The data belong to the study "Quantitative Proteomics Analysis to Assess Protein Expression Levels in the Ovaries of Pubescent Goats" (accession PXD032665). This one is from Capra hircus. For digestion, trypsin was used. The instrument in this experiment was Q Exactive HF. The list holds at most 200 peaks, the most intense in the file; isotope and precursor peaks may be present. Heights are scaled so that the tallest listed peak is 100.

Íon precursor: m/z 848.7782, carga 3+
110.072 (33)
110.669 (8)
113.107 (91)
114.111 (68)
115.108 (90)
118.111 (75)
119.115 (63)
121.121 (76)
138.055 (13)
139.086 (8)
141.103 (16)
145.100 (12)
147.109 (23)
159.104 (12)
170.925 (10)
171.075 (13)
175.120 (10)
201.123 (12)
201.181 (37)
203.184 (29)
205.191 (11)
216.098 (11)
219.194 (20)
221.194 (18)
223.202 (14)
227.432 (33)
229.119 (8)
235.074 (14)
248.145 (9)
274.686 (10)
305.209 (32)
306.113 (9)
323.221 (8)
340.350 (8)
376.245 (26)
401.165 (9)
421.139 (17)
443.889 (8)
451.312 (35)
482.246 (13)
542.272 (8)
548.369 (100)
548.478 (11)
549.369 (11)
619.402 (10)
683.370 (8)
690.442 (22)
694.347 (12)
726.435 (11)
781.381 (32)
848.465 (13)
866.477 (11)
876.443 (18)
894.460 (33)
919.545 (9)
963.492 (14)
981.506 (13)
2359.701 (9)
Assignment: [+304.2054]-AGTC[+57.0215]SISM[+15.9949]ADVDLNVAAPK[+304.2054]
Estimated confidence: 99%
Modified residues: an iTRAQ 8-plex tag on the N-terminus, carbamidomethylation on C4, oxidation on M8 and an iTRAQ 8-plex tag on K19
Chemical formula: C93[13C]14H182N28[15N]2O36S2
Calculated monoisotopic mass: 2543.3185 Da
Bond coverage: 9 of 18
Source protein: AHNAK nucleoprotein (AHNAK, A0A452EQJ4)
Protein positions: 505-523
Interpreted peaks:
451.312 → y1 +K[+304.2054]
548.369 → y2 +P
274.686 → y2++
619.402 → y3 +A
690.442 → y4 +A
376.245 → b1 +[+304.2054]-A
694.347 → b4 +GTC[+57.0215]
781.381 → b5 +S
894.460 → b6 +I
981.506 → b7 +S
876.443 → b6-H2O
963.492 → b7-H2O
306.113 → SM[+15.9949]A internal
401.165 → ADVD internal
421.139 → SM[+15.9949]AD internal
305.209 → cleaved tag
113.107 → tag reporter
114.111 → tag reporter
115.108 → tag reporter
118.111 → tag reporter
119.115 → tag reporter
121.121 → tag reporter
549.369 → y2 isotope